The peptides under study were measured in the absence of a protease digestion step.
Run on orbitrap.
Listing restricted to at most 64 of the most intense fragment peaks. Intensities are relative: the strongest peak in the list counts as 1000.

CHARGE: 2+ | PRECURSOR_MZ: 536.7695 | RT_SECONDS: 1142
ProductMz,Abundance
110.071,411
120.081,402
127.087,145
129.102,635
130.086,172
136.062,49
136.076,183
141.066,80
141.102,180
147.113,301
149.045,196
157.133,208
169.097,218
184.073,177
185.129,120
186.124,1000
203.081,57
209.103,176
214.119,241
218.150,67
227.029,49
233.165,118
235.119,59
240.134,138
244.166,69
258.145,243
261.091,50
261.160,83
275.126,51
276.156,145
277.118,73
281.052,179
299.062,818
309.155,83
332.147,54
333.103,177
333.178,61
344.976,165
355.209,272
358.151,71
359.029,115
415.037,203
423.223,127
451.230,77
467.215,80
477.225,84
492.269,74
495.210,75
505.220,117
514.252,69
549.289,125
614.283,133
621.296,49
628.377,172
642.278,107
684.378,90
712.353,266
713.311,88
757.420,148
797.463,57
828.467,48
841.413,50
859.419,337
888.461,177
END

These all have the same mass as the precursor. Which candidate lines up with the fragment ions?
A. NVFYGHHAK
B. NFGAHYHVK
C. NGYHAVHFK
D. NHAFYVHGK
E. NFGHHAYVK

The answer is A.

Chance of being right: 99%
Matched peaks: a2 186.12, y1-H2O 129.10, imm. H 110.07, imm. F 120.08, y7 859.42, y1 147.11, y3 355.21, y6 712.35, b2 214.12, imm. Y 136.08, y1-NH3 130.09, y5 549.29, FYGH internal 505.22, YGHH internal 495.21, y4 492.27, YGH internal 358.15, y2 218.15, GHH internal 332.15